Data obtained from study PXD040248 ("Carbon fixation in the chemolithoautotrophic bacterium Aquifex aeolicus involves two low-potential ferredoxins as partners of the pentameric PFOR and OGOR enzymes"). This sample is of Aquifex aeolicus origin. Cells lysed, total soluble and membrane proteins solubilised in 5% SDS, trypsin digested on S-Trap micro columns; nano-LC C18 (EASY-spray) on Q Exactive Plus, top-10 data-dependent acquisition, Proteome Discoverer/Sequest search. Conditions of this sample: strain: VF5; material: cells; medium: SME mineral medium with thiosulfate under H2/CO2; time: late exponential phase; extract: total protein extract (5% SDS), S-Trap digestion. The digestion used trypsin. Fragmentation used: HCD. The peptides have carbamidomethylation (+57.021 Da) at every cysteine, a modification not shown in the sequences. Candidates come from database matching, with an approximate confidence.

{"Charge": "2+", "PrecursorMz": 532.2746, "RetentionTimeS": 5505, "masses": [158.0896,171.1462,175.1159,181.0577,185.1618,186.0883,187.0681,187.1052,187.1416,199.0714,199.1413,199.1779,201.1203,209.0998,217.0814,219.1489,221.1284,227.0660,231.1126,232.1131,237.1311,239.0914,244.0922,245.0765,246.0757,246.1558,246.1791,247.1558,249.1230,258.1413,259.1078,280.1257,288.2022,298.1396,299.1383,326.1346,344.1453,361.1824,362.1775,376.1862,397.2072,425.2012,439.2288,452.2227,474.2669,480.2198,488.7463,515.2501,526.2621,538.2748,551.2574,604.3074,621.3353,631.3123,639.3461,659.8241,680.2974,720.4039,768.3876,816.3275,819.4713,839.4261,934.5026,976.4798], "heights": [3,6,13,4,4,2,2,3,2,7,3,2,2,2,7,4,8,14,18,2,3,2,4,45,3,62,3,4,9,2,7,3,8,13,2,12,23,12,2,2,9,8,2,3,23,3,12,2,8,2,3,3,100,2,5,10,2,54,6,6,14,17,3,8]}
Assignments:
mz,ion
246.1558,y2
361.1824,y3
474.2669,y4
621.3353,y5
720.4039,y6
819.4713,y7
934.5026,y8
245.0765,b2
344.1453,b3
158.0896,y1-NH3
604.3074,y5-NH3
227.0660,b2-H2O
326.1346,b3-H2O
425.2012,b4-H2O
217.0814,a2
376.1862,internal-FLD
Peptide candidates:
  EDVVFLDAR (prob. 99%)
PTMs: none
Monoisotopic mass: 1062.5346 Da
Mass error: +0.1 ppm
Explained intensity: 61%
Cleavages seen: 7 of 8
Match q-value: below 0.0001
Protein's organism: Aquifex aeolicus
Neutral mass: 1062.535 Da
Likely also present: EFGGEVHAEISYTR, charge 3, m/z 532.25; its peaks: y3 439.2288, y4 526.2621, y5 639.3461, y6 768.3876, y7 839.4261, y8 976.4798